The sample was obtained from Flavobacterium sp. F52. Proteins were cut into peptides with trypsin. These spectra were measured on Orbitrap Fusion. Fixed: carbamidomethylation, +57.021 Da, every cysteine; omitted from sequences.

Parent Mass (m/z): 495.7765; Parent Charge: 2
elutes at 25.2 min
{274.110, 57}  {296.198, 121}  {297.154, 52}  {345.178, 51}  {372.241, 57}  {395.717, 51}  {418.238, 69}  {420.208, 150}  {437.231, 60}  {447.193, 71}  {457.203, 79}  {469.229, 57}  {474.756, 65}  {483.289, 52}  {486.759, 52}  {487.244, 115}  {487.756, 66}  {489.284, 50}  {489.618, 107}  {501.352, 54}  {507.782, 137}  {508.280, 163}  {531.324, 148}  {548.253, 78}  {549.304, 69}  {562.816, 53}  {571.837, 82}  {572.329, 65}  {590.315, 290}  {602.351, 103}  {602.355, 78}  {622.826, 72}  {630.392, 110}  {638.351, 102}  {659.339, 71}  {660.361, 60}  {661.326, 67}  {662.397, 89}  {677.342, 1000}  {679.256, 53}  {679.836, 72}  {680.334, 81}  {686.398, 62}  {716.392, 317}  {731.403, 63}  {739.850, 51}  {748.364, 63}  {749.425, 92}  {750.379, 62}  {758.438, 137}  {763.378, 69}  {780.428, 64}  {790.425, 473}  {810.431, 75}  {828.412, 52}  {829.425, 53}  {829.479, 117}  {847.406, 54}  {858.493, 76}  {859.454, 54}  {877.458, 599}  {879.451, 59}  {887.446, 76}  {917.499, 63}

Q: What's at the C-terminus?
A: Lysine, symbol K.

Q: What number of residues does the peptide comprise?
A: Length: 10 residues.

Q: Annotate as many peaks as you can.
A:
420.208 → y4
590.315 → y6 +GI
677.342 → y7 +S
790.425 → y8 +L
395.717 → y8^2+
877.458 → y9 +S
659.339 → y7-H2O
859.454 → y9-H2O
296.198 → b3-H2O
345.178 → int. SLSG

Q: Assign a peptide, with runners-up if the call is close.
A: LSLSGISGEK (firm, 99%)

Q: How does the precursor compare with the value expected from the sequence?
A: The expected m/z is 495.7769, making the error -0.9 ppm.

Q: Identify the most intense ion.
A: For m/z 677.342, the assignment is y7: the last 7 residues (SGISGEK), charge 1+.

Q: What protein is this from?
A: Polyphosphate kinase (ppk, A0A444VX40, Flavobacterium anhuiense), residues 59 to 68.

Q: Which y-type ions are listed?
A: y4, y6, y7, y8 and y9.